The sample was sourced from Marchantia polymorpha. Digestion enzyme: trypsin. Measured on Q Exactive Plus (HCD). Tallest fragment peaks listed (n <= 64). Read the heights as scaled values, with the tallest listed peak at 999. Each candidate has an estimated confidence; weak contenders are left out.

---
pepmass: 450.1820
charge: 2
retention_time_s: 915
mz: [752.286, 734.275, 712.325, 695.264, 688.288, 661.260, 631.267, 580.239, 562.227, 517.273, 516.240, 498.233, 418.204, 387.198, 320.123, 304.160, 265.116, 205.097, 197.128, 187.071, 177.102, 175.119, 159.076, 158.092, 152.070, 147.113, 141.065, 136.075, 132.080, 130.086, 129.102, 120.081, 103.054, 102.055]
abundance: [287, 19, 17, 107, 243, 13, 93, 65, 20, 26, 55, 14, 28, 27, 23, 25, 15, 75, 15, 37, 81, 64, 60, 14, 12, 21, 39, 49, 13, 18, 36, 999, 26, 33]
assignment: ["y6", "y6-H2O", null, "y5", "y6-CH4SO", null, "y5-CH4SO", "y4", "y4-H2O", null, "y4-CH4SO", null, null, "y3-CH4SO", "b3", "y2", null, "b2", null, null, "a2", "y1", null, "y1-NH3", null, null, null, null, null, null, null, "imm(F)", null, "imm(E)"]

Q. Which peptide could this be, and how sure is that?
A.
* FGDEM[+15.9949]ER [confident]

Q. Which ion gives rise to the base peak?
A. It is imm(F) at m/z 120.081: the immonium ion of phenylalanine.

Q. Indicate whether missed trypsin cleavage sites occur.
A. None were missed.

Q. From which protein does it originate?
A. RRM domain-containing protein (AXG93_3340s1120, A0A176VUG4), residues 192 to 198.

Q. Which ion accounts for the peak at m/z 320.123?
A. The annotation at m/z 320.123 is b3, which stands for the first 3 residues (FGD), charge 1+.